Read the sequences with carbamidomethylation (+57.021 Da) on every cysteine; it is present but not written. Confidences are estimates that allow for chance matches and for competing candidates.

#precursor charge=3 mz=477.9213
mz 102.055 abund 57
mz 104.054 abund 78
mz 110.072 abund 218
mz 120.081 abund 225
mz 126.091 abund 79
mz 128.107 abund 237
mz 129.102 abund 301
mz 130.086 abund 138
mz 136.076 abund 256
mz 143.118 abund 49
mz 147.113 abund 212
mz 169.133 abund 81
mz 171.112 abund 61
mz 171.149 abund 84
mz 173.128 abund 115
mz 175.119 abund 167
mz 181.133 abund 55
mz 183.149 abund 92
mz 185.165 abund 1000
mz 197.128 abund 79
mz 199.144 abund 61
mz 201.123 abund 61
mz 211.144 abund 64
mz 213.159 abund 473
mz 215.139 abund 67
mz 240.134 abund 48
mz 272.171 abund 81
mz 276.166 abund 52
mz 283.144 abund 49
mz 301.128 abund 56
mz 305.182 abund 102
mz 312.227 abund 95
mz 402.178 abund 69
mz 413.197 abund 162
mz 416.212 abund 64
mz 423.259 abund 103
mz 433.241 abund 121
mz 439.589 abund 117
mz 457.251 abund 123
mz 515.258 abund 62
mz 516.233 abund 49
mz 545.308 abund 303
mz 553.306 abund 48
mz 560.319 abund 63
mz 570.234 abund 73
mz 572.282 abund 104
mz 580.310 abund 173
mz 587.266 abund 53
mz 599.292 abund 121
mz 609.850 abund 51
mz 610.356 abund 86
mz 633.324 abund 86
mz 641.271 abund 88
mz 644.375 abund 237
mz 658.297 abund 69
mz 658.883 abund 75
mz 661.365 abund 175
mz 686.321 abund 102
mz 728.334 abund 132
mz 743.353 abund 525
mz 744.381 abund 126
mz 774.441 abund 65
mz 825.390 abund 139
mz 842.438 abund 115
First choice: (ac)-KSEEAAITHYLK
Certainty: very likely, 90%
Elemental formula: C64H102N16O21; Theoretical neutral mass: 1430.7405 Da; Error: +1.1 ppm; Share of listed intensity explained: 24%; Observed mass: 1430.742 Da; Stretches of unproven order: S2-E4, Y10-L11
Labelled peaks: 147.113 = y1 | 423.259 = y3 | 560.319 = y4 | 661.365 = y5 | 774.441 = y6 | 171.112 = b1 | 516.233 = b4 | 587.266 = b5 | 658.297 = b6 | 129.102 = y1-H2O | 130.086 = y1-NH3 | 240.134 = b2-H2O | 570.234 = b5-NH3 | 641.271 = b6-NH3 | 143.118 = a1 | 102.055 = imm. E | 110.072 = imm. H | 136.076 = imm. Y

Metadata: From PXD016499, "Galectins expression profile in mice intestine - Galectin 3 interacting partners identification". The origin of the sample is Mus musculus. The sample: strain: C57BL/6; material: jejunum enterocytes. The proteins were cleaved with trypsin. Which fragmentation method? HCD.